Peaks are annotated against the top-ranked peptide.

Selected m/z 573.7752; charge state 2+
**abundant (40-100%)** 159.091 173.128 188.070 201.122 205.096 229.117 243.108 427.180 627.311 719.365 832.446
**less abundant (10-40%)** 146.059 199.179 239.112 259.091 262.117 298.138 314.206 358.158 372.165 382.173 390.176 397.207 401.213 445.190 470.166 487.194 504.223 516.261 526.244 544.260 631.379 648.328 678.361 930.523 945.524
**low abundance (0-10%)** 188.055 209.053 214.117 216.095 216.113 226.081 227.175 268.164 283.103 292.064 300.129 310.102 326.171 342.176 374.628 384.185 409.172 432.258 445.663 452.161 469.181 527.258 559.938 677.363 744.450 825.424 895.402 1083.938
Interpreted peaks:
205.096 y1+ +W
262.117 y2+ +G
390.176 y3+ +Q
504.223 y4+ +N
229.117 b2+ +VE
358.158 b3+ +E
445.190 b4+ +S
544.260 b5+ +V
372.165 y3-H2O+
487.194 y4-NH3+
427.180 b4-H2O+
526.244 b5-H2O+
201.122 a2+
516.261 a5+
300.129 NQG internal
342.176 VNQ internal
159.091 W immonium
Assignment: VEESVVNQGW [very strong, 99%]
Molecular formula: C50H75N13O18
Calculated mass: 1145.5353 Da
Bonds covered: 8 of 9
Source protein: Bifunctional ligase/repressor BirA (birA, P06709)
Position in protein: 214-223
Taxon: Escherichia coli
Observed mass: 1145.536 Da
Termini: one end was not made by the enzyme

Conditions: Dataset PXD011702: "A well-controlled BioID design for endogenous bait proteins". The sample was prepared from Homo sapiens. Sample details: strain: HCT116; material: cells; treatment: doxorubicin and biotin; dose: doxorubicin 1 µM; biotin 50 µM; time: 24 h; medium: McCoy's 5A with dialyzed FBS; extract: streptavidin enrichment of biotinylated proteins. Cleavage enzyme: trypsin. Instrument of acquisition: Q Exactive. Fragment m/z values are singly charged equivalents where a charge could be assigned, and as recorded otherwise.